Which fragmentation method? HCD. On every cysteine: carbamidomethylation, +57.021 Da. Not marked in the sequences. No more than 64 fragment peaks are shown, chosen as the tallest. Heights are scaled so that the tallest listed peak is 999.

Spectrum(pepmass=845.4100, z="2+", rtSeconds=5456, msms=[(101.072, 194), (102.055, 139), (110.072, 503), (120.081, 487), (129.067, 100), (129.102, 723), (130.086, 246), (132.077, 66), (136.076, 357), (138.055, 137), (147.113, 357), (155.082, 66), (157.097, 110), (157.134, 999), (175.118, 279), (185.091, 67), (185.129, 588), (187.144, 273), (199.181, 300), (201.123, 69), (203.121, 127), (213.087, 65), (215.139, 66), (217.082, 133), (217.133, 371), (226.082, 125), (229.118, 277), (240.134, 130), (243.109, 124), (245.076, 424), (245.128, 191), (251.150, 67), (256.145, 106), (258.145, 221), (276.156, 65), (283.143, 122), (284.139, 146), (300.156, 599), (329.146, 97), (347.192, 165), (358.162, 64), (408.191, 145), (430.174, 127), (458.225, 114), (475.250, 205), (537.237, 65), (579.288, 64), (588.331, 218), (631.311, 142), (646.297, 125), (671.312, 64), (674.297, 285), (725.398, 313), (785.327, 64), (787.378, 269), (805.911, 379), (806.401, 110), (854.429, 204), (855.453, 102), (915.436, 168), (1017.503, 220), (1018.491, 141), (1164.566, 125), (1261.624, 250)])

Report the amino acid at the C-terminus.
It is lysine (K).

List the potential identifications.
ALDEPFYEHLQAEK
Chance of being right: 0.99
Also possible: none close

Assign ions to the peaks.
{"101.072": "immonium Q", "102.055": "immonium E", "110.072": "immonium H", "120.081": "immonium F", "129.102": "y1-H2O", "130.086": "y1-NH3", "136.076": "immonium Y", "147.113": "y1", "157.134": "a2", "185.129": "b2", "201.123": "internal LD-CO", "217.082": "internal DE-CO", "217.133": "internal PF-CO", "229.118": "internal LD", "245.076": "internal DE", "245.128": "internal PF", "251.150": "internal HL", "258.145": "y2-H2O", "276.156": "y2", "300.156": "b3", "329.146": "internal QAE", "347.192": "y3", "358.162": "internal LDE", "408.191": "internal PFY", "430.174": "internal YEH", "458.225": "y4-NH3", "475.250": "y4", "537.237": "internal EPFY", "588.331": "y5", "631.311": "y10(2+)", "674.297": "internal PFYEH", "725.398": "y6", "787.378": "internal PFYEHL", "854.429": "y7", "1017.503": "y8", "1164.566": "y9", "1261.624": "y10"}

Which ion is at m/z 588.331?
m/z 588.331 is due to y5, that is, the last 5 residues (LQAEK), charge 1+.

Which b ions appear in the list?
b2 and b3.